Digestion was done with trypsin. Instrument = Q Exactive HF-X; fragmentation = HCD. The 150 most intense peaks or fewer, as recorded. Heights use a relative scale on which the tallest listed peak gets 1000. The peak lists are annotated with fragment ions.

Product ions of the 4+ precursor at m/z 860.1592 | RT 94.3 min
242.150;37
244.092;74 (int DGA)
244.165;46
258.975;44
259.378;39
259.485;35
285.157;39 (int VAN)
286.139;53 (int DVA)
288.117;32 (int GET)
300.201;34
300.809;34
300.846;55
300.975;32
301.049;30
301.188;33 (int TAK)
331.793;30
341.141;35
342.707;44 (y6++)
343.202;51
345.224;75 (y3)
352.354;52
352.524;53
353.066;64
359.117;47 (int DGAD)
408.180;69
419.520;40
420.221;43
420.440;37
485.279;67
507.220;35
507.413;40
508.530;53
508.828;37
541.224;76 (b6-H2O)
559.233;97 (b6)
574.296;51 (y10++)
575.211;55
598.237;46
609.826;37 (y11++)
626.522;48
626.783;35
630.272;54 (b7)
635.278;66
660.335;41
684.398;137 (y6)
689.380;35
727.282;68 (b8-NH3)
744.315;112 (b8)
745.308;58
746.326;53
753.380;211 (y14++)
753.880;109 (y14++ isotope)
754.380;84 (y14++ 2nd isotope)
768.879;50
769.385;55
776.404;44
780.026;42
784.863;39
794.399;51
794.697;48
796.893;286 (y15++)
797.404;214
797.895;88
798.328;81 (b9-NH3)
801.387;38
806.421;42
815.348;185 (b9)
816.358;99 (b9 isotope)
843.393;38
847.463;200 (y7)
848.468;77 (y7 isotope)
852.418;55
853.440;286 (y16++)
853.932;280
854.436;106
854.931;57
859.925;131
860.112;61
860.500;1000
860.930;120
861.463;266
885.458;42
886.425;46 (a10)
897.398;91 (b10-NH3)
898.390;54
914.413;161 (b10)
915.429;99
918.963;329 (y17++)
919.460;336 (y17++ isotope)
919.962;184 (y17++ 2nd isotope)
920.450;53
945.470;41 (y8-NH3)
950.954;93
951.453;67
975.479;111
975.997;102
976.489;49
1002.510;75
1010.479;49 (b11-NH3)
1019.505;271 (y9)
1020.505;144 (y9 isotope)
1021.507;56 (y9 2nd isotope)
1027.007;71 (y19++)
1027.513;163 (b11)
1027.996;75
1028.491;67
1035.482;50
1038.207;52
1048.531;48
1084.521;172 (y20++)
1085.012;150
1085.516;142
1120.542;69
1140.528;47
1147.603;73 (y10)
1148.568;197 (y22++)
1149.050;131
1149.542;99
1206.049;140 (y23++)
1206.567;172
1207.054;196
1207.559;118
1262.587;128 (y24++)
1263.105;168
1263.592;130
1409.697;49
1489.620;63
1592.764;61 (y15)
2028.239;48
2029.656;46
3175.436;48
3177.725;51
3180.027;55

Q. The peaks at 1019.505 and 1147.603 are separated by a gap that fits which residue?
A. With a residue mass of 128.095, lysine (K) matches the gap of 128.098.

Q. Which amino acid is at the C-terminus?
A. It is arginine (R).

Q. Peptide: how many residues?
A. 34 amino acid residues.

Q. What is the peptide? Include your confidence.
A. AEGSDVANAVLDGADCIMLSGETAKGDYPLEAVR
Posterior probability: 99%

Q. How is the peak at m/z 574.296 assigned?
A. The annotation at m/z 574.296 is y10++, which stands for the last 10 residues (KGDYPLEAVR), charge 2+.

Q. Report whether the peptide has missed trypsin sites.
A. The peptide has 1, after K25.